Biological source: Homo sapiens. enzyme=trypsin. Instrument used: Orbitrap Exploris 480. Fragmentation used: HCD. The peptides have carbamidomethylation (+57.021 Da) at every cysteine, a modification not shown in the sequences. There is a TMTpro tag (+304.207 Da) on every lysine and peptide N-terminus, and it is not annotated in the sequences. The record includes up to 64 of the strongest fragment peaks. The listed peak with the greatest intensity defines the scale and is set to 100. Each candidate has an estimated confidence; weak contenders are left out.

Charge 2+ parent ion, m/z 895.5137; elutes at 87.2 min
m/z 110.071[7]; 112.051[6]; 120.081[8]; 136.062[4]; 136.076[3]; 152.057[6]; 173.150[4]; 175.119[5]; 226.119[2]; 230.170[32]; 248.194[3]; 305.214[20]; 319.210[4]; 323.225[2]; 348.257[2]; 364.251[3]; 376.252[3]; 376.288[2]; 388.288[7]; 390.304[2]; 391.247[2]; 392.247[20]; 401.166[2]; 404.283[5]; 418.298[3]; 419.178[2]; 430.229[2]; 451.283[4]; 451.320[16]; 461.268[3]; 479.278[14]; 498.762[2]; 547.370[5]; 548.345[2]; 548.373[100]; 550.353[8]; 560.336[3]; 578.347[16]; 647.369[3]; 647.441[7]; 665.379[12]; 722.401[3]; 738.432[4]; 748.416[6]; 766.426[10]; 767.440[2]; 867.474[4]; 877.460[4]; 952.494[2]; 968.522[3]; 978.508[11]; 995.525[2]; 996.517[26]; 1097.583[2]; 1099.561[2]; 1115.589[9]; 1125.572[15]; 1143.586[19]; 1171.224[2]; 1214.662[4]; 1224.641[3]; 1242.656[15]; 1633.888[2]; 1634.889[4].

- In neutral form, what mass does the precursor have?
  Subtract 1.00728 from the m/z and multiply the result by 2: 1789.013 Da.

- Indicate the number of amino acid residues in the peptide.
  11 residues long.

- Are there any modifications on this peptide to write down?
  Nope.

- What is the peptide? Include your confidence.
  1. SSVSTETFVPK - 0.99

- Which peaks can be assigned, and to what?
  548.373 → y2
996.517 → b7
305.214 → whole tag
392.247 → b1
1143.586 → b8
451.320 → y1
578.347 → b3
1242.656 → b9
1125.572 → b8-H2O
479.278 → b2
665.379 → b4
978.508 → b7-H2O
766.426 → b5
1115.589 → a8
120.081 → immonium F
550.353 → a3
647.441 → y3
748.416 → b5-H2O
877.460 → b6-H2O
738.432 → a5
451.283 → a2
1214.662 → a9
647.369 → b4-H2O
364.251 → a1
461.268 → b2-H2O
560.336 → b3-H2O
968.522 → a7
1224.641 → b9-H2O
419.178 → internal STET

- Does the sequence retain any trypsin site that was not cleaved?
  No, none.